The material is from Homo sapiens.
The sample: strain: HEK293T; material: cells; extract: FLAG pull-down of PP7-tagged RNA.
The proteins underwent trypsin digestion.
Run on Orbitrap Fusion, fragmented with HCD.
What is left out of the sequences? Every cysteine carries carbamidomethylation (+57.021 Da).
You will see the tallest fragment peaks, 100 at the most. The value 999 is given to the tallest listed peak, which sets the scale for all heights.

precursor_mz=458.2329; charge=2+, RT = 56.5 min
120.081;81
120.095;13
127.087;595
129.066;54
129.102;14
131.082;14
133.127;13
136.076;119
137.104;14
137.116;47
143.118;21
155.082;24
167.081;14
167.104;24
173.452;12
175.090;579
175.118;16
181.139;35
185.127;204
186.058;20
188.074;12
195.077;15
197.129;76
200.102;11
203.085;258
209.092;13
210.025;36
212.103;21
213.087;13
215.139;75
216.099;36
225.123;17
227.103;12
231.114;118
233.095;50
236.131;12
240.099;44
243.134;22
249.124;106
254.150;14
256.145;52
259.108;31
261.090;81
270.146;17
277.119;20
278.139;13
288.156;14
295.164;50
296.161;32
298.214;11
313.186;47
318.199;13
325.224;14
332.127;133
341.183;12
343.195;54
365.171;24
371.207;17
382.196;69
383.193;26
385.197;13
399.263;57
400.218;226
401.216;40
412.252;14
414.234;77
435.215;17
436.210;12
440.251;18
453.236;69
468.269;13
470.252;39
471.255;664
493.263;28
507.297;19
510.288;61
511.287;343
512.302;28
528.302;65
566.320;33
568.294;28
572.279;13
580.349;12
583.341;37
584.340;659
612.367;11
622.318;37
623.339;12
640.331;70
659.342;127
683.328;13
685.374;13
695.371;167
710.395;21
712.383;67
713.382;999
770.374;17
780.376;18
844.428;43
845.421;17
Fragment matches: y1 +R[+10.0083] at 185.127, y2 +Q at 313.186, y3 +S at 400.218, y4 +A at 471.255, y4^2 at 236.131, y5 +I at 584.340, y6 +E at 713.382, y7 +M at 844.428, b2 +AM at 203.085, b3 +E at 332.127, y2-NH3 at 296.161, y3-NH3 at 383.193, y6-H2O at 695.371, a2 at 175.090, internal EI-CO at 215.139, internal SQ at 216.099, internal EI-H2O at 225.123, internal ME-CO at 233.095, internal EI at 243.134, internal ME at 261.090
Proposed peptide: AMEIASQR[+10.0083]
Confidence in the match: 0.99
Calculated monoisotopic mass: 914.4519 Da; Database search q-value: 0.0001; Source protein: Serine/threonine-protein kinase RIO1 (RIOK1, Q9BRS2); Taxon: Homo sapiens; Observed mass: 914.451 Da; Stretches of unproven order: none